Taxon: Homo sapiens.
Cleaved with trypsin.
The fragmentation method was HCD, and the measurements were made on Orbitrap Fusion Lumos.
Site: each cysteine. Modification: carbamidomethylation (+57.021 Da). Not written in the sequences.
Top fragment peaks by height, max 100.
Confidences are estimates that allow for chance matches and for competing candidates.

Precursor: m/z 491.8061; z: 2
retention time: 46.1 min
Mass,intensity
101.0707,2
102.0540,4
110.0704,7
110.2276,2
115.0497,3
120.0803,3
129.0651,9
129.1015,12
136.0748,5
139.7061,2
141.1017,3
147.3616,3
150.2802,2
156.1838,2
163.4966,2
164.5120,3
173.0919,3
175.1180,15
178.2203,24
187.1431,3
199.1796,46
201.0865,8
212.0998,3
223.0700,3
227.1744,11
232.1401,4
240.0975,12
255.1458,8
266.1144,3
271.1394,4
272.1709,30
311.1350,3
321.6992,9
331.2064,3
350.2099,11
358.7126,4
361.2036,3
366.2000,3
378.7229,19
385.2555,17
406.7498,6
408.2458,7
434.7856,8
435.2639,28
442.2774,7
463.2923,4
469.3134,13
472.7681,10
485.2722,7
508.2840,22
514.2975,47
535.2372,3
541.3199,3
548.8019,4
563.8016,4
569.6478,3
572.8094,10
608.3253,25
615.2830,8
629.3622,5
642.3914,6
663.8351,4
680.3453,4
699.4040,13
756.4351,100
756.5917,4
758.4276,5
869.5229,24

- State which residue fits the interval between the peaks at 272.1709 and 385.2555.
  The separation is 113.0846, consistent with leucine or isoleucine (L/I) at residue mass 113.0841.

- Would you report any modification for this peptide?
  Yes, list a diglycine remnant of ubiquitin on K3.

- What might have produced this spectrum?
  - LLK(+114.04)ELPR (confidence 99%)

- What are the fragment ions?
  - 175.1180: y1
- 272.1709: y2
- 385.2555: y3
- 514.2975: y4
- 756.4351: y5
- 378.7229: y5²⁺
- 869.5229: y6
- 435.2639: y6²⁺
- 227.1744: b2
- 469.3134: b3
- 255.1458: y2-NH3
- 199.1796: a2
- 485.2722: internal-LK(+114.04)E
- 102.0540: imm. E

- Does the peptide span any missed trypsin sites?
  No missed cleavages.

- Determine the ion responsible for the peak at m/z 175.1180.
  The peak at m/z 175.1180 comes from y1, that is, the last residue (R), charge 1+.

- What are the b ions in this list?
  b2 and b3.

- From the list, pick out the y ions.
  y1, y2, y3, y4, y5 and y6.